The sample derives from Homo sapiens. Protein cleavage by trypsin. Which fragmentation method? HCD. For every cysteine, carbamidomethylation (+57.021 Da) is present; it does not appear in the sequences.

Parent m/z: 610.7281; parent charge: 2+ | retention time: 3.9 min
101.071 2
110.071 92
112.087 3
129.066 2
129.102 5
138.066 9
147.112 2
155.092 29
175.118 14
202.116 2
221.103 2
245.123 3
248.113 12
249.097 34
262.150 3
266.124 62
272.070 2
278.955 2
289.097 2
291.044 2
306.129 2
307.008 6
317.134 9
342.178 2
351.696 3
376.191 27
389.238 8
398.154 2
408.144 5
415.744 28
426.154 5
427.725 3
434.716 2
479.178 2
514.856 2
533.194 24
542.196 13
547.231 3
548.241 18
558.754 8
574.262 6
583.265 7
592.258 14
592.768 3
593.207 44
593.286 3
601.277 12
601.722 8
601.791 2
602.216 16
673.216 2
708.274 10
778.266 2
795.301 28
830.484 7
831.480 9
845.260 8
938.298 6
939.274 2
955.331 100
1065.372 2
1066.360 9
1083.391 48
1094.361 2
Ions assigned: 175.118 y1, 262.150 y2, 376.191 y3, 548.241 y5, 708.274 y6, 795.301 y7, 398.154 y7 2+, 955.331 y8, 1083.391 y9, 542.196 y9 2+, 266.124 b2, 426.154 b3, 673.216 b5, 845.260 b7, 245.123 y2-NH3, 938.298 y8-NH3, 1065.372 y9-H2O, 1066.360 y9-NH3, 533.194 y9-H2O 2+, 248.113 b2-H2O, 249.097 b2-NH3, 408.144 b3-H2O, 601.722 precursor-H2O 2+, 602.216 precursor-NH3 2+, 289.097 QC internal, 101.071 imm(Q), 110.071 imm(H), 112.087 imm(R-NH3)
Interpretation: HQCSCGDNSR, very strong, 99%
Modified residues: only the fixed ones | Chemical formula: C43H69N19O19S2 | Error: -3.4 ppm | Intensity explained: 69% | Bond coverage: 8 of 9 | Protein match: Histone deacetylase 7 (HDAC7, Q8WUI4) | Residues: 531-540 | Organism: Homo sapiens